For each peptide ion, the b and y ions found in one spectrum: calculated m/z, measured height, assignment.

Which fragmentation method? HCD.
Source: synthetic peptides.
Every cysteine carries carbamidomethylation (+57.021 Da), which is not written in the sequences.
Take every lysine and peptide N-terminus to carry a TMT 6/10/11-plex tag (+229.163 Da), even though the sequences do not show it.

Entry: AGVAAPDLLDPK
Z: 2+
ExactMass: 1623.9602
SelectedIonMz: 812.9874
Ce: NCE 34
mzs: [301.207, 358.229, 376.276, 457.297, 473.328, 528.334, 588.355, 599.371, 811.451, 814.524, 924.535, 1026.603, 1037.619, 1097.640, 1152.646, 1168.677]
intensities: [4, 3, 3, 9, 100, 15, 3, 20, 8, 3, 3, 6, 2, 2, 31, 2]
ann: ["b1", "b2", "y1", "b3", "y2", "b4", "y3", "b5", "b7", "y5", "b8", "y7", "b9", "y8", "b10", "y9"]

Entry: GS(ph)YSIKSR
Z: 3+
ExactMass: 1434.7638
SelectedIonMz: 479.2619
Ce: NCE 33
mzs: [175.119, 262.151, 287.192, 310.208, 366.750, 410.266, 454.190, 491.798, 587.817, 631.333, 704.285]
intensities: [47, 7, 6, 17, 32, 23, 14, 100, 9, 12, 5]
ann: ["y1", "y2", "b1", "y3^2+", "y4^2+", "y5^2+", "b2", "y6^2+", "b6^2+", "b7^2+", "b4"]

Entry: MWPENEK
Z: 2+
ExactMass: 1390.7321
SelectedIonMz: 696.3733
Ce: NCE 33
mzs: [361.211, 376.276, 423.232, 505.318, 516.272, 547.290, 619.361, 644.343, 748.404, 773.385, 845.457, 887.428, 1016.471, 1031.536]
intensities: [100, 25, 8, 8, 10, 75, 18, 1, 6, 6, 85, 3, 5, 23]
ann: ["b1", "y1", "y5^2+", "y2", "y6^2+", "b2", "y3", "b3", "y4", "b4", "y5", "b5", "b6", "y6"]

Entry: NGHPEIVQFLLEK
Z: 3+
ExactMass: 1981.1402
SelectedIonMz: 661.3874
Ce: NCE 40
mzs: [269.650, 318.177, 344.213, 376.276, 382.698, 401.235, 439.240, 488.774, 505.318, 538.294, 552.804, 618.402, 731.486, 764.389, 877.473, 878.555, 976.541, 1006.613, 1105.682]
intensities: [14, 5, 5, 29, 100, 13, 36, 12, 28, 70, 7, 26, 13, 9, 3, 7, 3, 2, 1]
ann: ["b3^2+", "b4^2+", "b1", "y1", "b5^2+", "b2", "b6^2+", "b7^2+", "y2", "b3", "b8^2+", "y3", "y4", "b5", "b6", "y5", "b7", "y6", "y7"]

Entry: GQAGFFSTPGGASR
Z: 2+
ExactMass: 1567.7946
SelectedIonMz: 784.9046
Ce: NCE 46
mzs: [175.119, 262.151, 287.192, 333.188, 390.210, 415.250, 447.231, 486.287, 543.309, 544.284, 645.331, 690.377, 732.363, 837.446, 879.432, 924.478, 1025.525, 1026.500, 1083.522, 1154.559]
intensities: [86, 9, 68, 5, 8, 85, 6, 38, 100, 55, 9, 73, 9, 21, 6, 11, 2, 3, 5, 4]
ann: ["y1", "y2", "b1", "y3", "y4", "b2", "y5", "b3", "b4", "y6", "y7", "b5", "y8", "b6", "y9", "b7", "b8", "y10", "y11", "y12"]

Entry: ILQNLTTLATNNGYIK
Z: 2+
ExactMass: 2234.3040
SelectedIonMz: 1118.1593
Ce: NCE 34
mzs: [343.254, 376.276, 456.338, 489.360, 584.397, 652.423, 698.440, 709.445, 811.524, 823.488, 912.572, 937.530, 1013.619, 1038.578, 1126.703, 1197.740, 1222.699, 1298.788, 1323.747, 1424.795, 1537.879, 1651.922]
intensities: [81, 100, 62, 44, 50, 12, 62, 31, 56, 25, 44, 25, 31, 44, 38, 38, 25, 12, 31, 38, 12, 12]
ann: ["b1", "y1", "b2", "y2", "b3", "y3", "b4", "y4", "b5", "y5", "b6", "y6", "b7", "y7", "b8", "b9", "y9", "b10", "y10", "y11", "y12", "y13"]

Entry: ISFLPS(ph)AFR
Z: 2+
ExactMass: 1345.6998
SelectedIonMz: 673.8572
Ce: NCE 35
mzs: [175.119, 322.187, 343.254, 393.224, 430.286, 577.355, 690.439]
intensities: [59, 6, 62, 21, 27, 48, 100]
ann: ["y1", "y2", "b1", "y3", "b2", "b3", "b4"]

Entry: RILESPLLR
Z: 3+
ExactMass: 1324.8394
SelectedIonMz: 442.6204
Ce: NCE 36
mzs: [175.119, 193.639, 249.674, 250.181, 288.203, 293.190, 306.723, 371.245, 386.271, 401.287, 414.253, 414.761, 463.287, 498.340, 519.829, 576.371, 585.372, 612.439, 714.414, 741.482, 827.499, 828.514, 925.567, 940.583, 1038.651]
intensities: [100, 29, 30, 10, 17, 4, 6, 41, 6, 26, 3, 80, 46, 81, 68, 15, 95, 3, 31, 6, 15, 15, 2, 11, 12]
ann: ["y1", "b1^2+", "y4^2+", "b2^2+", "y2", "y5^2+", "b3^2+", "b4^2+", "b1", "y3", "y7^2+", "b5^2+", "b6^2+", "y4", "b7^2+", "b8^2+", "y5", "b3", "y6", "b4", "y7", "b5", "b6", "y8", "b7"]

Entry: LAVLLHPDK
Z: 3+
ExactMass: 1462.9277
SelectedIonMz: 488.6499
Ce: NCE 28
mzs: [294.681, 343.254, 363.211, 376.276, 414.291, 438.797, 491.303, 513.360, 544.837, 561.348, 588.355, 626.444, 725.414, 739.528, 876.587]
intensities: [31, 1, 21, 11, 2, 49, 8, 7, 1, 1, 100, 25, 3, 57, 4]
ann: ["y3^2+", "b1", "y4^2+", "y1", "b2", "b6^2+", "y2", "b3", "b8^2+", "y8^2+", "y3", "b4", "y4", "b5", "b6"]

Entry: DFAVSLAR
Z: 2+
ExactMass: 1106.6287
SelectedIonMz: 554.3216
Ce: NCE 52
mzs: [175.119, 246.156, 345.197, 359.240, 446.272, 492.266, 545.341, 563.303, 616.378, 662.371, 749.403, 763.446]
intensities: [79, 12, 69, 4, 7, 66, 3, 100, 5, 28, 12, 13]
ann: ["y1", "y2", "b1", "y3", "y4", "b2", "y5", "b3", "y6", "b4", "b5", "y7"]

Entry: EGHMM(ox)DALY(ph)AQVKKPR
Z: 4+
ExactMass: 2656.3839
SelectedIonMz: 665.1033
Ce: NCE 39
mzs: [175.119, 272.172, 277.150, 315.218, 329.567, 342.670, 359.213, 362.590, 405.276, 416.188, 416.234, 428.955, 473.702, 493.847, 509.220, 509.965, 543.382, 547.660, 553.293, 565.762, 571.339, 607.411, 609.681, 642.929, 658.693, 684.334, 687.277, 702.373, 764.444, 820.986, 828.431, 856.505, 914.018, 946.396, 986.688]
intensities: [13, 25, 84, 4, 2, 31, 16, 2, 2, 12, 33, 4, 50, 9, 21, 3, 9, 6, 100, 2, 20, 7, 3, 25, 2, 9, 2, 3, 18, 17, 2, 18, 10, 2, 2]
ann: ["y1", "y2", "b3^2+", "y3^2+", "y4^3+", "b4^2+", "b1", "y5^3+", "y6^3+", "b5^2+", "b2", "y7^3+", "b6^2+", "y4^2+", "b7^2+", "y8^3+", "y5^2+", "y9^3+", "b3", "b8^2+", "y10^3+", "y6^2+", "y11^3+", "y7^2+", "y12^3+", "b4", "b9^2+", "y13^3+", "y8^2+", "y9^2+", "b15^3+", "y10^2+", "y11^2+", "b6", "y4"]

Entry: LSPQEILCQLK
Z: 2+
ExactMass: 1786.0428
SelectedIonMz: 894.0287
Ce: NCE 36
mzs: [343.254, 376.276, 430.286, 489.360, 617.418, 655.398, 679.389, 777.449, 784.440, 890.533, 897.524, 1003.617, 1010.608, 1132.660, 1170.639, 1260.718, 1298.698, 1357.771, 1411.782, 1444.803]
intensities: [88, 71, 100, 33, 25, 17, 4, 54, 54, 50, 38, 25, 29, 17, 12, 8, 17, 50, 12, 29]
ann: ["b1", "y1", "b2", "y2", "y3", "b4", "y9^2+", "y4", "b5", "y5", "b6", "y6", "b7", "y7", "b8", "y8", "b9", "y9", "b10", "y10"]

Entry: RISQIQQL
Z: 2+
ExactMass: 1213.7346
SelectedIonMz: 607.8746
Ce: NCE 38
mzs: [132.102, 260.160, 357.727, 386.271, 388.219, 414.269, 478.298, 499.355, 542.327, 586.387, 714.446, 827.530, 955.589, 1083.647]
intensities: [8, 10, 34, 10, 2, 24, 100, 1, 47, 6, 21, 17, 21, 2]
ann: ["y1", "y2", "b4^2+", "b1", "y3", "b5^2+", "b6^2+", "b2", "b7^2+", "b3", "b4", "b5", "b6", "b7"]

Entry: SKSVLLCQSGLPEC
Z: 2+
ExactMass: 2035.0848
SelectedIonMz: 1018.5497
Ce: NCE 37
mzs: [179.048, 308.091, 317.202, 405.144, 518.228, 623.883, 674.460, 687.913, 731.429, 759.939, 761.492, 816.481, 860.561, 973.645, 1086.729, 1246.759, 1374.818, 1461.850, 1518.871, 1631.955]
intensities: [30, 13, 7, 100, 5, 28, 9, 32, 30, 54, 13, 9, 22, 32, 20, 6, 4, 3, 7, 2]
ann: ["y1", "y2", "b1", "y3", "y4", "b7^2+", "b2", "b8^2+", "b9^2+", "b10^2+", "b3", "b11^2+", "b4", "b5", "b6", "b7", "b8", "b9", "b10", "b11"]